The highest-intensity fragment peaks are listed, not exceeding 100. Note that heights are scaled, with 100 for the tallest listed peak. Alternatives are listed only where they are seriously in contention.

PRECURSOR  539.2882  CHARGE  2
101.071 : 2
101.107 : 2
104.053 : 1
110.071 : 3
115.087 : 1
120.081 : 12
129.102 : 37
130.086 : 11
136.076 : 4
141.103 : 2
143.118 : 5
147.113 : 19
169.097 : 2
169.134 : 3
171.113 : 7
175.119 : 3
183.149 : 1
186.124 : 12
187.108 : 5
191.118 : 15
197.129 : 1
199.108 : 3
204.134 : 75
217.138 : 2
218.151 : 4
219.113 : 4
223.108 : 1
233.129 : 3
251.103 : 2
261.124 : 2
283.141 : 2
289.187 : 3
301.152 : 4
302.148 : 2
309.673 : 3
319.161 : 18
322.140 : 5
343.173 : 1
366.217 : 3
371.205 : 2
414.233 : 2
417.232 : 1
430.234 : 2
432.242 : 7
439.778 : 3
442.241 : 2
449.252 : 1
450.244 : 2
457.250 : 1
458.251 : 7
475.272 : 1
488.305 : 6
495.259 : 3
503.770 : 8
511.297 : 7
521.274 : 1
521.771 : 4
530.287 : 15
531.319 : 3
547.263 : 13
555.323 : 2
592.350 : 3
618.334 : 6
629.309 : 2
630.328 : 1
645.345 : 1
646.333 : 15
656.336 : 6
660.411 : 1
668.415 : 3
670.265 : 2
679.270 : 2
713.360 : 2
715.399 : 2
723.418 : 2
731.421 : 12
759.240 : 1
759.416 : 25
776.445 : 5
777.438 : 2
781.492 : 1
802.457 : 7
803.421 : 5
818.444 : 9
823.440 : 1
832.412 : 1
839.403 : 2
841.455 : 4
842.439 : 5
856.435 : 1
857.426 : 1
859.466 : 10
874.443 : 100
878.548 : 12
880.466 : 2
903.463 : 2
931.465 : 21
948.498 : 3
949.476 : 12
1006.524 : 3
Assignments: 101.107 imm. K, 120.081 imm. F, 129.102 y1-H2O, 130.086 y1-NH3, 147.113 y1, 186.124 y2-H2O, 187.108 y2-NH3, 191.118 a2, 204.134 y2, 219.113 b2, 301.152 y3-H2O, 319.161 y3, 371.205 b7-H2O++, 414.233 y4-H2O, 430.234 y8++, 495.259 y9-NH3++, 503.770 y9++, 530.287 p-H2O++, 531.319 y5, 547.263 b5, 618.334 a6, 629.309 b6-NH3, 646.333 b6, 731.421 a7, 759.416 b7, 841.455 y8-H2O, 842.439 y8-NH3, 856.435 b8-H2O, 859.466 y8, 874.443 b8, 903.463 a9, 931.465 b9, 1006.524 y9
Proposed peptide: AFGRDVLDGK [firm, 99%]
Theoretical neutral mass: 1076.5615 Da; Mass error: +0.4 ppm; Bond coverage: 7 of 9; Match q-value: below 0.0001; From protein: Glucose-6-phosphate isomerase (pgi, B2UNS2); Protein positions: 93-102; Measured neutral mass: 1076.562 Da; Residues whose order the peaks leave open: G3-D5
Probable second peptide in the scan: TPPLILAHSK, 2+, precursor 538.83. Ions: 199.108 b2, 442.241 y4, 555.323 y5, 668.415 y6, 781.492 y7, 878.548 y8

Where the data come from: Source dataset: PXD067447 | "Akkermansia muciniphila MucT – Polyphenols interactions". The sample was taken from Akkermansia muciniphila ATCC BAA-835. The sample: strain: MucT (ATCC BAA-835); material: cells; medium: basal medium; treatment: vehicle control; time: 12 h. Digestion enzyme: trypsin. Acquisition details: instrument Orbitrap Exploris 480, fragmentation HCD.